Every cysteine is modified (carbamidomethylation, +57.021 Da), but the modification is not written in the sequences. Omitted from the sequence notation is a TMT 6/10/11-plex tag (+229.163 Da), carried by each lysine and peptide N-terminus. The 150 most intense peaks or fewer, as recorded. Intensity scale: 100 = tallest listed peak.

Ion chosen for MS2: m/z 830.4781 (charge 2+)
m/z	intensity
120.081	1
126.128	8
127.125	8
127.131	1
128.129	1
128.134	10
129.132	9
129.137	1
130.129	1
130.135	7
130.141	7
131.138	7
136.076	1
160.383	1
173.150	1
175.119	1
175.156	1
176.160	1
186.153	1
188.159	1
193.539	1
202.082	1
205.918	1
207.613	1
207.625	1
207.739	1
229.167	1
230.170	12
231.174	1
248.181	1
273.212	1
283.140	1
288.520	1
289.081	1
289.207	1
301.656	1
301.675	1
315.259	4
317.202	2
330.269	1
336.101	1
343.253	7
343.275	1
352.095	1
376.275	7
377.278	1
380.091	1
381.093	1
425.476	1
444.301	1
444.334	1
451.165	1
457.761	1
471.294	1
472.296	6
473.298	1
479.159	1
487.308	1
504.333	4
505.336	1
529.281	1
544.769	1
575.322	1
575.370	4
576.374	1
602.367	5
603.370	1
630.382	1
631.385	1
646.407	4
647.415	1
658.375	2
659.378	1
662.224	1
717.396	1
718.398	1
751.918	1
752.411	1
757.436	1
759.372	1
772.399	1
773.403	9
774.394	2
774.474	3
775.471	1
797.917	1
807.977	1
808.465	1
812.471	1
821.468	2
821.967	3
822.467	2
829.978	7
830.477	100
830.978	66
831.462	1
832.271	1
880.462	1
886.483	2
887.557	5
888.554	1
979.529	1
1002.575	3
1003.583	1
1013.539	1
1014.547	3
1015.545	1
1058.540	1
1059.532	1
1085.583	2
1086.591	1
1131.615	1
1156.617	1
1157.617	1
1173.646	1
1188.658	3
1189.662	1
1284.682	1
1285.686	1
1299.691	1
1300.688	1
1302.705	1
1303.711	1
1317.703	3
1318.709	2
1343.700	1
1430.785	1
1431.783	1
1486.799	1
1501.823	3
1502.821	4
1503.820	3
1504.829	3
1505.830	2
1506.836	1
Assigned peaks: tag reporter at 126.128, tag reporter at 127.125, tag reporter at 127.131, tag reporter at 128.129, tag reporter at 128.134, tag reporter at 129.132, tag reporter at 129.137, tag reporter at 130.129, tag reporter at 130.135, tag reporter at 130.141, tag reporter at 131.138, cleaved tag at 230.170, cleaved tag 13C at 231.174, a1 at 315.259, b1 at 343.253, y1 at 376.275, y1 13C at 377.278, a2 at 444.301, b2 at 472.296, b2 13C at 473.298, y2-17 at 487.308, y2 at 504.333, y2 13C at 505.336, y3 at 575.370, y3 13C at 576.374, a3 at 630.382, y4 at 646.407, y4 13C at 647.415, b3 at 658.375, b3 13C at 659.378, y5-17 at 757.436, b4 at 773.403, y5 at 774.474, y5 13C at 775.471, parent-18(2+) at 821.468, parent-17(2+) at 821.967, parent-17(2+) 13C at 822.467, parent(2+) at 830.477, parent(2+) 13C at 830.978, b5 at 886.483, y6 at 887.557, y6 13C at 888.554, y7 at 1002.575, y7 13C at 1003.583, b6 at 1014.547, b6 13C at 1015.545, b7 at 1085.583, b7 13C at 1086.591, b8 at 1156.617, b8 13C at 1157.617, y8 at 1188.658, y8 13C at 1189.662, b9 at 1284.682, b9 13C at 1285.686, y9-18 at 1299.691, y9-18 13C at 1300.688, y9 at 1317.703, y9 13C at 1318.709
Best hit: IEWDIQAAQK [0.99]
Theoretical neutral mass: 1658.9398 Da; Mass error: +1.1 ppm; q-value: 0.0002; Protein match: Glutamine--fructose-6-phosphate aminotransferase [isomerizing] (glmS, A0ABX6NHY8); Position in protein: 248-257; Species: Oceanidesulfovibrio marinus; Order taken from the database: none

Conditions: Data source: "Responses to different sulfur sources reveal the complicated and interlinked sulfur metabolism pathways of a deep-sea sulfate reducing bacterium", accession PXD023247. The biological material was derived from Oceanidesulfovibrio marinus. Sample details: run type: fraction series; strain: CS1; material: cells. The proteins had been digested by trypsin. The instrument in this experiment was Q Exactive Plus; ions were fragmented by HCD.